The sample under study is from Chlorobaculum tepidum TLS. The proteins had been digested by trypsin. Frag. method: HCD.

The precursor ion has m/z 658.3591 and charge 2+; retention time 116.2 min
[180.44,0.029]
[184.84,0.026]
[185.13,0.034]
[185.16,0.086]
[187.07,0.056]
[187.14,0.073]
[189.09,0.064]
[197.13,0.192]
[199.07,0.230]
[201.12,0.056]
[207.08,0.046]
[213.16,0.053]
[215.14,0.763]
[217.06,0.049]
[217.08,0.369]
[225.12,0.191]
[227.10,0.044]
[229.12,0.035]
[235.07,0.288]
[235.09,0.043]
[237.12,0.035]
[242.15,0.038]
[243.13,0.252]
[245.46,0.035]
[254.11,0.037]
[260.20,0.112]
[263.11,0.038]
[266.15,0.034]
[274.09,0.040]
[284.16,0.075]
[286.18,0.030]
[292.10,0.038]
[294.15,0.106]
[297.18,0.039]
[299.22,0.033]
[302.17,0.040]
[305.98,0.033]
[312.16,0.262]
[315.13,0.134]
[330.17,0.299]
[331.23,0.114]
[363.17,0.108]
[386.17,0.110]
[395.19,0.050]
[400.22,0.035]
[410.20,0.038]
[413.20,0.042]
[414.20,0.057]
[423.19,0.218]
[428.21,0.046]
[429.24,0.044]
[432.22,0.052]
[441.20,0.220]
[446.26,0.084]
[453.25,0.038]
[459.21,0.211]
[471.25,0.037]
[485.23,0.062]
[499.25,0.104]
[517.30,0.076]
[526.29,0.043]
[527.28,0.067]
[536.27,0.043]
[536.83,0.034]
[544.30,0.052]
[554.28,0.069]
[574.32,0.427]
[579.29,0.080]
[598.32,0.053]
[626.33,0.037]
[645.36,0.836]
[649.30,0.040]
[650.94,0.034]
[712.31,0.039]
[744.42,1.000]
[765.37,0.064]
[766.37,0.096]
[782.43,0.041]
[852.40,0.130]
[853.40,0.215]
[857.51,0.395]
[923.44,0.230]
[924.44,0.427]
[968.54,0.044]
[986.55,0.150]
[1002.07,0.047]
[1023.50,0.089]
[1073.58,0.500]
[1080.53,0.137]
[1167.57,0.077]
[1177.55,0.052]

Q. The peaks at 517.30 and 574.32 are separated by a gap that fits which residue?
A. The peaks are 57.02 apart, matching glycine (G) with residue mass 57.02.

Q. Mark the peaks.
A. 260.20 = y2+ | 331.23 = y3+ | 446.26 = y4+ | 517.30 = y5+ | 574.32 = y6+ | 645.36 = y7+ | 744.42 = y8+ | 857.51 = y9+ | 986.55 = y10+ | 1073.58 = y11+ | 243.13 = b2+ | 330.17 = b3+ | 459.21 = b4+ | 429.24 = y4-NH3+ | 968.54 = y10-H2O+ | 225.12 = b2-H2O+ | 312.16 = b3-H2O+ | 441.20 = b4-H2O+ | 554.28 = b5-H2O+ | 215.14 = a2+ | 302.17 = a3+ | 185.13 = internal AL | 185.16 = internal IV-CO | 187.07 = internal AD | 189.09 = internal SE-CO | 199.07 = internal SE-H2O | 201.12 = internal LS | 213.16 = internal IV | 217.08 = internal SE | 315.13 = internal AGAD

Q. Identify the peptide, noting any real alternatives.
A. ELSEIVAGADALK
Assignment confidence: 0.99
Other contenders: none in contention
Probable second peptide in the scan: M[Oxidation]SGVASWFQER [z=2] - 235.07 = b2+ | 292.10 = b3+ | 432.22 = y3+ | 579.29 = y4+ | 765.37 = y5+ | 852.40 = y6+ | 923.44 = y7+